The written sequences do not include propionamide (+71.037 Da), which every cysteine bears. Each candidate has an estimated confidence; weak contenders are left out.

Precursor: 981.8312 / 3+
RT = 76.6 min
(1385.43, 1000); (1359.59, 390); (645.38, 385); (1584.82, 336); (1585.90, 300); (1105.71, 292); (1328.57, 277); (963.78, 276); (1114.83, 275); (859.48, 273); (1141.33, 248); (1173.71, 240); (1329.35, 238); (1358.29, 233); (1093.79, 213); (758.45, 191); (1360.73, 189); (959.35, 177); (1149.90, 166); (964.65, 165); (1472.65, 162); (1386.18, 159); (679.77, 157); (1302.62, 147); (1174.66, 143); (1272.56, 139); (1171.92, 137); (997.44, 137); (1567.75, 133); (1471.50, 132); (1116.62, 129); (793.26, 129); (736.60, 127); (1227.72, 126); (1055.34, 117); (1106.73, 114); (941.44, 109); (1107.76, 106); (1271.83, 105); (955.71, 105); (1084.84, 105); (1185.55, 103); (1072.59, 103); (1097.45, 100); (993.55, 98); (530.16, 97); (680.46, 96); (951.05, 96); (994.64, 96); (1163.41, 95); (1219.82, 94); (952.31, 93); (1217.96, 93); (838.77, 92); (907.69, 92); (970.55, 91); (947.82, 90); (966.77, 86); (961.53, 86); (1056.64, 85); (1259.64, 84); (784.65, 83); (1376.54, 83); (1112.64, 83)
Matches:
1. ETLEENPAIDFVLIGEGEQTLDELLR | very strong, 99%
Backbone bonds with an ion: 16 of 25
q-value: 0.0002
Order not fixed by the main ion series: E1-E5, P7-I9, V12-L13, E18-Q19, D22-E23
Assignments:
(1385.43, 1000) "b25²⁺"; (1359.59, 390) "y12"; (645.38, 385) "y5"; (1584.82, 336) "b14"; (1585.90, 300) "n/a"; (1105.71, 292) "n/a"; (1328.57, 277) "b24²⁺"; (963.78, 276) "n/a"; (1114.83, 275) "y20²⁺"; (859.48, 273) "y7"; (1141.33, 248) "n/a"; (1173.71, 240) "y10"; (1329.35, 238) "n/a"; (1358.29, 233) "n/a"; (1093.79, 213) "b20²⁺"; (758.45, 191) "y6"; (1360.73, 189) "y12+i"; (959.35, 177) "n/a"; (1149.90, 166) "n/a"; (964.65, 165) "n/a"; (1472.65, 162) "n/a"; (1386.18, 159) "n/a"; (679.77, 157) "n/a"; (1302.62, 147) "y11"; (1174.66, 143) "y10+i"; (1272.56, 139) "b23²⁺"; (1171.92, 137) "y21²⁺"; (997.44, 137) "b9"; (1567.75, 133) "n/a"; (1471.50, 132) "n/a"; (1116.62, 129) "y9"; (793.26, 129) "n/a"; (736.60, 127) "b13²⁺"; (1227.72, 126) "n/a"; (1055.34, 117) "n/a"; (1106.73, 114) "n/a"; (941.44, 109) "n/a"; (1107.76, 106) "n/a"; (1271.83, 105) "n/a"; (955.71, 105) "n/a"; (1084.84, 105) "n/a"; (1185.55, 103) "n/a"; (1072.59, 103) "n/a"; (1097.45, 100) "n/a"; (993.55, 98) "n/a"; (530.16, 97) "n/a"; (680.46, 96) "n/a"; (951.05, 96) "n/a"; (994.64, 96) "n/a"; (1163.41, 95) "n/a"; (1219.82, 94) "n/a"; (952.31, 93) "n/a"; (1217.96, 93) "n/a"; (838.77, 92) "n/a"; (907.69, 92) "n/a"; (970.55, 91) "n/a"; (947.82, 90) "n/a"; (966.77, 86) "n/a"; (961.53, 86) "n/a"; (1056.64, 85) "n/a"; (1259.64, 84) "b11"; (784.65, 83) "n/a"; (1376.54, 83) "n/a"; (1112.64, 83) "b10"

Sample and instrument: Recorded for this sample: run type: fraction series; organism: Methanosaeta and Candidatus Velamenicoccus archaeovorus (enrichment culture); material: cells; medium: methanogenic medium with limonene as carbon source; extract: 10 000 S pellet (10kS cells); fraction: gel slice 02. The enzyme used for digestion was trypsin. Note that the data were acquired on LTQ Orbitrap Velos with CID fragmentation. Fragments were measured at unit resolution, so match them within 0.5 m/z.